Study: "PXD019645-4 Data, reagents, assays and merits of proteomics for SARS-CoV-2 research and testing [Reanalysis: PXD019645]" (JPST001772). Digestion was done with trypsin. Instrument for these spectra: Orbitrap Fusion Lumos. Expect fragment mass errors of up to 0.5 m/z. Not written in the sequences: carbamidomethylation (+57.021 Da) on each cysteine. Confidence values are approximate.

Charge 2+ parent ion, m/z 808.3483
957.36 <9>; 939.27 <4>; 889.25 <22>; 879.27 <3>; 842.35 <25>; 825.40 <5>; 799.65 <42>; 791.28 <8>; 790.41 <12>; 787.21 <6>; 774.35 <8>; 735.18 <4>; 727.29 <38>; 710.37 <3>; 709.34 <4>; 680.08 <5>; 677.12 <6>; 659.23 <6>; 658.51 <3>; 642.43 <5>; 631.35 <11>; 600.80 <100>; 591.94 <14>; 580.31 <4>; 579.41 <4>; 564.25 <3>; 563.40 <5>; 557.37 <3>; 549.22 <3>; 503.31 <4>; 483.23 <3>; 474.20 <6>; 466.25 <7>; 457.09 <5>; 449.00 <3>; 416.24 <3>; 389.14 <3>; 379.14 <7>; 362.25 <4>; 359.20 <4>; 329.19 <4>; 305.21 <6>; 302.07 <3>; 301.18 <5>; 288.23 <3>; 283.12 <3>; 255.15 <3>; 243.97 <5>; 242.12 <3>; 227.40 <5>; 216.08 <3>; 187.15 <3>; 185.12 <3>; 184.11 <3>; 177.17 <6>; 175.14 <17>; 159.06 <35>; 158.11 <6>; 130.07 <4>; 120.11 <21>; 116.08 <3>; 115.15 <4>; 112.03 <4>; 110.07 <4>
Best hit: GGWDSRDDFNSGFR (confidence 99%)
Mods: none; Monoisotopic mass: 1614.6811 Da; Matched intensity: 70%; Backbone bonds with an ion: 9 of 13; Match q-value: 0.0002; Measured neutral mass: 1614.682 Da
Explained peaks: 115.15: b2, 120.11: immonium F, 158.11: y1-NH3, 159.06: immonium W, 175.14: y1, 283.12: b3-H2O, 301.18: b3, 305.21: y2-NH3, 379.14: y3, 416.24: b4, 466.25: y4, 591.94: y10-H2O++, 600.80: y10++, 631.35: a6, 659.23: b6, 709.34: y6-H2O, 727.29: y6, 774.35: b7, 799.65: p-H2O++, 825.40: y7-NH3, 842.35: y7, 889.25: b8, 939.27: y8-H2O, 957.36: y8